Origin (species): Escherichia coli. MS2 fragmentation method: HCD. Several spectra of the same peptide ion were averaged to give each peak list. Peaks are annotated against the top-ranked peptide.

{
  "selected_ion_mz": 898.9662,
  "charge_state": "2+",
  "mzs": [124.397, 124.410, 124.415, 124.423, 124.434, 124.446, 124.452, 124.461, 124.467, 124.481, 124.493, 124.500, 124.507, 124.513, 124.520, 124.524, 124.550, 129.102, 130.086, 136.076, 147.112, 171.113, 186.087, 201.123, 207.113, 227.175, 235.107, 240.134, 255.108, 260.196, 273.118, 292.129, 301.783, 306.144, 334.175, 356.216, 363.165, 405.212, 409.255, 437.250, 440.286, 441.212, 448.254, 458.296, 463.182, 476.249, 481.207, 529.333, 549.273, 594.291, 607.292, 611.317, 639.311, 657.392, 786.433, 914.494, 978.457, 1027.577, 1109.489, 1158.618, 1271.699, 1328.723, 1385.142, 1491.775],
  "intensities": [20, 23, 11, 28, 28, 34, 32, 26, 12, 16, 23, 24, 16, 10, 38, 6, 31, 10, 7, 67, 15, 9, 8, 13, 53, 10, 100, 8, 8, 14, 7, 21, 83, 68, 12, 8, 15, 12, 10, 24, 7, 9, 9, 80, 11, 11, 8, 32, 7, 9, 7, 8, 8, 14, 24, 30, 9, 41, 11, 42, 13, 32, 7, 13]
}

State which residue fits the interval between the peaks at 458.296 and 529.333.
The spacing comes out at 71.037. That corresponds to alanine (A), residue mass 71.037.

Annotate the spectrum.
147.112 (y1), 260.196 (y2), 458.296 (y4), 529.333 (y5), 657.392 (y6), 786.433 (y7), 914.494 (y8), 1027.577 (y9), 1158.618 (y10), 1271.699 (y11), 1328.723 (y12), 1491.775 (y13), 235.107 (b2), 306.144 (b3), 639.311 (b6), 129.102 (y1-H2O), 130.086 (y1-NH3), 440.286 (y4-H2O), 207.113 (a2), 611.317 (a6), 171.113 (internal GL), 292.129 (internal AYG), 334.175 (internal YGL), 363.165 (internal AAYG), 405.212 (internal AYGL), 136.076 (imm Y)

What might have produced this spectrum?
  YAAYGLMLQEQAPTLK (99%)